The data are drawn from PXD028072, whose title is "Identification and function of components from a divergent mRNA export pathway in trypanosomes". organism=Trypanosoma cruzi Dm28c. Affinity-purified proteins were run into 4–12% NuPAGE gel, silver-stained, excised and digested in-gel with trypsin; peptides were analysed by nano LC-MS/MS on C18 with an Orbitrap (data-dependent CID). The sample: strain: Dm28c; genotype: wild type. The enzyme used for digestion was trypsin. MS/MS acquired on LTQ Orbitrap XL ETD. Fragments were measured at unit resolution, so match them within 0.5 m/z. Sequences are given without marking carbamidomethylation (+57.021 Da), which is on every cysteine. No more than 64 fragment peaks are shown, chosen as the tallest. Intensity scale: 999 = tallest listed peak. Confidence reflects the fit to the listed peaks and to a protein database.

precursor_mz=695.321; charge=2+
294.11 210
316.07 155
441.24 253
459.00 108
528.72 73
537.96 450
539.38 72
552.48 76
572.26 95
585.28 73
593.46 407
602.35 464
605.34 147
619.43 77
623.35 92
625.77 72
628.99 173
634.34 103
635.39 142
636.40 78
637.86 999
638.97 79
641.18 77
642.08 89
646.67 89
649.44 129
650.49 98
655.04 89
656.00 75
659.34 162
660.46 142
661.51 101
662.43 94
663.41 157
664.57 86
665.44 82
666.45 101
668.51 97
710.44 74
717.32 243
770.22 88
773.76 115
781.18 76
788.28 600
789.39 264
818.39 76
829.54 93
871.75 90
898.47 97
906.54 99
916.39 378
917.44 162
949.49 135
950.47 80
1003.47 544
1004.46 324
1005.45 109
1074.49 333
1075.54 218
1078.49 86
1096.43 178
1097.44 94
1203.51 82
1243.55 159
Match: DAEASKDTMFFK
Estimated confidence: 0.99
Also possible: none in contention
Molecular formula: C61H92N14O21S
Calculated monoisotopic mass: 1388.6282 Da
Species: Trypanosoma cruzi
Precursor neutral mass: 1388.627 Da
Ion assignments:
294.11: y2+
316.07: b3+
441.24: y3+
459.00: y7++
528.72: y9-H2O++
537.96: y9++
572.26: y4+
585.28: b6-NH3+
593.46: y10-H2O++
602.35: b6+ or y10++
637.86: y11++
717.32: b7+
788.28: y6+
789.39: y6+ M+1
818.39: b8+
898.47: y7-H2O+
916.39: y7+
917.44: y7+ M+1
949.49: b9+
950.47: b9+ M+1
1003.47: y8+
1004.46: y8+ M+1
1074.49: y9+
1075.54: y9+ M+1
1078.49: b10-H2O+
1096.43: b10+
1097.44: b10+ M+1
1203.51: y10+
1243.55: b11+